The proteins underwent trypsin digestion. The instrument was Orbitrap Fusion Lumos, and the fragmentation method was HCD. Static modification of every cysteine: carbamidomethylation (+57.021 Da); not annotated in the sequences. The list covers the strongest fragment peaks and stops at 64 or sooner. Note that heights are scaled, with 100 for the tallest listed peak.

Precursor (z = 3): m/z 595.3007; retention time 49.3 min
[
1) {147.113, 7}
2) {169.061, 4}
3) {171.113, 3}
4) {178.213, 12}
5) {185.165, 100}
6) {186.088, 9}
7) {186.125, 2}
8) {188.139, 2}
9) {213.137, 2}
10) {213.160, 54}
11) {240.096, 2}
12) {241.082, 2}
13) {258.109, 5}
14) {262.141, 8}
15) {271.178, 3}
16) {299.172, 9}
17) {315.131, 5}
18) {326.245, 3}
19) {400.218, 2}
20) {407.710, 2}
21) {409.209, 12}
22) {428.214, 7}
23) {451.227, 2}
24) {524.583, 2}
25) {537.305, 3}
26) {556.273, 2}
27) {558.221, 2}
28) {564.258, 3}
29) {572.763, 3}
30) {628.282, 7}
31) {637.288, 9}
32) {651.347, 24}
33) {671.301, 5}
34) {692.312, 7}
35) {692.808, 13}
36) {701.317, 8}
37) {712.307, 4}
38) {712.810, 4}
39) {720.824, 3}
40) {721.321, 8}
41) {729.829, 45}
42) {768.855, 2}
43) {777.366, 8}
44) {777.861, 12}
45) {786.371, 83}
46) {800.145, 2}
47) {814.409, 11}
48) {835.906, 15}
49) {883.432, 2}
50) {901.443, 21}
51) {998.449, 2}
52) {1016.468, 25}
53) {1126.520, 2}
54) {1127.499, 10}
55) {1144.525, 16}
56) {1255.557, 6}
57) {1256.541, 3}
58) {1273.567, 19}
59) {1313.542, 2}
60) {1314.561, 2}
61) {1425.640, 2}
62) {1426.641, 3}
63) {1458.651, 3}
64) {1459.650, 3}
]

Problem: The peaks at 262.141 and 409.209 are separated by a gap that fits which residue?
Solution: The separation is 147.068, consistent with phenylalanine (F) at residue mass 147.068.

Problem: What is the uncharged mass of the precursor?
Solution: 1782.880 Da, calculated as (m/z − 1.00728) × 3.

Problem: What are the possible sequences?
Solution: IVLGQEQDSYGGKFDK
ID confidence: 99%

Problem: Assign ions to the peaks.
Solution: 147.113 y1; 262.141 y2; 409.209 y3; 537.305 y4; 651.347 y6; 814.409 y7; 407.710 y7++; 901.443 y8; 451.227 y8++; 1016.468 y9; 1144.525 y10; 572.763 y10++; 1273.567 y11; 637.288 y11++; 701.317 y12++; 1458.651 y13; 729.829 y13++; 786.371 y14++; 524.583 y14+++; 835.906 y15++; 213.160 b2; 326.245 b3; 883.432 y8-H2O; 1126.520 y10-H2O; 1127.499 y10-NH3; 564.258 y10-NH3++; 1255.557 y11-H2O; 1256.541 y11-NH3; 628.282 y11-H2O++; 692.312 y12-H2O++; 692.808 y12-NH3++; 720.824 y13-H2O++; 721.321 y13-NH3++; 777.366 y14-H2O++; 777.861 y14-NH3++; 185.165 a2; 171.113 LG internal; 186.088 GQ internal; 186.125 GK internal; 240.096 QE-H2O internal; 258.109 QE internal; 299.172 LGQ internal; 315.131 GQE internal; 428.214 LGQE internal; 1459.650 y13 isotope